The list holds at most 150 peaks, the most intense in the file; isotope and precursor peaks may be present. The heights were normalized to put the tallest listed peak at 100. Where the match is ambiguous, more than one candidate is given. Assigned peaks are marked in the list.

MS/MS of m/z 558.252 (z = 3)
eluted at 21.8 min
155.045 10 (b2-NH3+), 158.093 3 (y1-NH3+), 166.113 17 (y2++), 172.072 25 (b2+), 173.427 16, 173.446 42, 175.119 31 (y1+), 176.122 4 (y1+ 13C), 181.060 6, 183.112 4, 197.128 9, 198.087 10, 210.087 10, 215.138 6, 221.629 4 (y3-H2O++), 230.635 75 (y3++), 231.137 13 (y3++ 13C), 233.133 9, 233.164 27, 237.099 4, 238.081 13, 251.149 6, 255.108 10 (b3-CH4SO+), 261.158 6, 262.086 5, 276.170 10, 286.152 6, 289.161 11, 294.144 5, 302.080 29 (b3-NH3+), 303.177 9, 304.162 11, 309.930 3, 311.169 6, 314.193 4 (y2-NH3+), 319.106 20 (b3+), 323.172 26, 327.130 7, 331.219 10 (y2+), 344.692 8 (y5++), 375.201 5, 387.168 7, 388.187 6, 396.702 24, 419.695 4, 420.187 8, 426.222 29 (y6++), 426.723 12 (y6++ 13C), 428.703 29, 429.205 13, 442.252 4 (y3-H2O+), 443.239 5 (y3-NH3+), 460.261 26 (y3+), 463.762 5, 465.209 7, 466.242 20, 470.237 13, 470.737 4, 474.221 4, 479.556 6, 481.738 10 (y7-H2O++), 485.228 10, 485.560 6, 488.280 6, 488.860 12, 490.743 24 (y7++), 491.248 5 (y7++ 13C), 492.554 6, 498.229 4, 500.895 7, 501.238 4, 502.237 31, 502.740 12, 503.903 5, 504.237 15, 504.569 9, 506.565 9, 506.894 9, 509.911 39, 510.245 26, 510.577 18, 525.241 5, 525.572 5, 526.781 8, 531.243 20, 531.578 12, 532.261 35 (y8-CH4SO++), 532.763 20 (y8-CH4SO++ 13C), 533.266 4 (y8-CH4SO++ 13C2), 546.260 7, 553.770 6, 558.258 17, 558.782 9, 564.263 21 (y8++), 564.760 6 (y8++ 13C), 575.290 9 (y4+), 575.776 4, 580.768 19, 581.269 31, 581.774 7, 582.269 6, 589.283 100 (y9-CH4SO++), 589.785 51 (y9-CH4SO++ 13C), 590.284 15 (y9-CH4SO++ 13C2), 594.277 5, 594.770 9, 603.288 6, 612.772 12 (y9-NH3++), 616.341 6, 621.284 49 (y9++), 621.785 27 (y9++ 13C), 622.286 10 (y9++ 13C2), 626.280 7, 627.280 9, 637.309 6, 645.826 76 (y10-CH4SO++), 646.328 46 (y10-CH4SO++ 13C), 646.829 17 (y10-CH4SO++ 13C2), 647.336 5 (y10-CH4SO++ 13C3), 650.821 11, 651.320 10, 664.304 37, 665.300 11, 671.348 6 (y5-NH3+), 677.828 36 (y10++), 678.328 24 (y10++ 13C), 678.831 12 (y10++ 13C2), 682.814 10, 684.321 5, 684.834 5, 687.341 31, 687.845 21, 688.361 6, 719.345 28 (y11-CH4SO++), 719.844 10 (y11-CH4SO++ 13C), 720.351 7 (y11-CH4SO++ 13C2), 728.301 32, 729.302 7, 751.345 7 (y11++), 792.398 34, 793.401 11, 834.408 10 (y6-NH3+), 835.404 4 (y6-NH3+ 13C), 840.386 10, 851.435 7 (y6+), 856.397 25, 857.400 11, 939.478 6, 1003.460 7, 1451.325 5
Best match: GNM[Oxidation]LNM[Oxidation]EYIDERR
Match confidence: 0.99
Modified residues: oxidation on M3 and oxidation on M6 | Cleavages seen: 11 of 12 | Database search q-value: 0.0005 | Protein: Elongation factor 4 (lepA, Q182F4) | Protein's organism: Clostridioides difficile | Precursor neutral mass: 1671.734 Da | Residues the ladder does not order: G1-N2

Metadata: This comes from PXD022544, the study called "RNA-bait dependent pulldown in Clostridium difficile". Species sampled: Clostridioides difficile 630. The sample: strain: 630; material: cell lysate; extract: RNA-bait pull-down eluate (streptavidin beads). Enzymatic digestion was performed using trypsin. Spectra were acquired by HCD fragmentation; the instrument was Orbitrap Fusion.